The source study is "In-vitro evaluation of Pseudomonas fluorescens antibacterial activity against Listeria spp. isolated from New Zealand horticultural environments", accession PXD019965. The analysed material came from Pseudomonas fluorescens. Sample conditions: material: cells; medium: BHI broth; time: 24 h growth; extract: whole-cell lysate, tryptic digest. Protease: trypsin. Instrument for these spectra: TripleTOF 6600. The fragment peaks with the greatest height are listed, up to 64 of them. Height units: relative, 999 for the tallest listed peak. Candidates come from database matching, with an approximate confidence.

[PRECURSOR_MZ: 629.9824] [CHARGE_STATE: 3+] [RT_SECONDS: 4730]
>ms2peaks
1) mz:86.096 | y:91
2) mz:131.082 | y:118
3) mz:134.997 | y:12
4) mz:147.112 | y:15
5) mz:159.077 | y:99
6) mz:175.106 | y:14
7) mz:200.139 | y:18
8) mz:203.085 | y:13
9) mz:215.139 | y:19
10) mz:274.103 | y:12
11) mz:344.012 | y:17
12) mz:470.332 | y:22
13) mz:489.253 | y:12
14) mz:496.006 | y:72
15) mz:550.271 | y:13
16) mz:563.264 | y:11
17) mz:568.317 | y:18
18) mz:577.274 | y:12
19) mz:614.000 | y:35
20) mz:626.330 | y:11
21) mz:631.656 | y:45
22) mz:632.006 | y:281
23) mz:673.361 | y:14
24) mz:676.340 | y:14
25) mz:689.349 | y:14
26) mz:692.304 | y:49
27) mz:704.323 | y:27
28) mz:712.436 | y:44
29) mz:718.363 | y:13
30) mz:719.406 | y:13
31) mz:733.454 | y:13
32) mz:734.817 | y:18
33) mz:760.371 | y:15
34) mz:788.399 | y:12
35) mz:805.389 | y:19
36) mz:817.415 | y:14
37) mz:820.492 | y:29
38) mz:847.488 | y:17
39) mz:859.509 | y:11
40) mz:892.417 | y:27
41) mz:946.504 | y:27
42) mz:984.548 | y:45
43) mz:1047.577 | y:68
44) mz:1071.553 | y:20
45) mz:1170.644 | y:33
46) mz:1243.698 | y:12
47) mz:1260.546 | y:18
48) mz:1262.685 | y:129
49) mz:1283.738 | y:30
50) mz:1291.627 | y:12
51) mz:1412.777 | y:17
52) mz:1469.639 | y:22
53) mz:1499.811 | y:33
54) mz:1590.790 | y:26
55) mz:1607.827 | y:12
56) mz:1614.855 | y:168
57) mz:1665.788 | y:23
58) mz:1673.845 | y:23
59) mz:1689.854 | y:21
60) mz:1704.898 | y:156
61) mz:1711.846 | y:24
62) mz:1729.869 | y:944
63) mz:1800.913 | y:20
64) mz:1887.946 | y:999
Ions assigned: 147.112 is y1 +K, 470.332 is y4 +PLL, 847.488 is y7 +ETF, 984.548 is y8 +H, 1170.644 is y10 +SV, 1283.738 is y11 +L, 1412.777 is y12 +E, 1499.811 is y13 +S, 1614.855 is y14 +D, 1729.869 is y15 +D, 1800.913 is y16 +A, 159.077 is b2 +SA, 274.103 is b3 +D, 1711.846 is y15-H2O, 131.082 is a2, 86.096 is L/I immonium
First choice: SADDSELSVHETFPLLK - high
Chemical formula: C83H130N20O30
Monoisotopic mass: 1886.9262 Da
Explained intensity: 40%
Bonds covered: 11 of 16
Measured neutral mass: 1886.925 Da
Residues the ladder does not order: S8-V9, E11-F13, P14-L16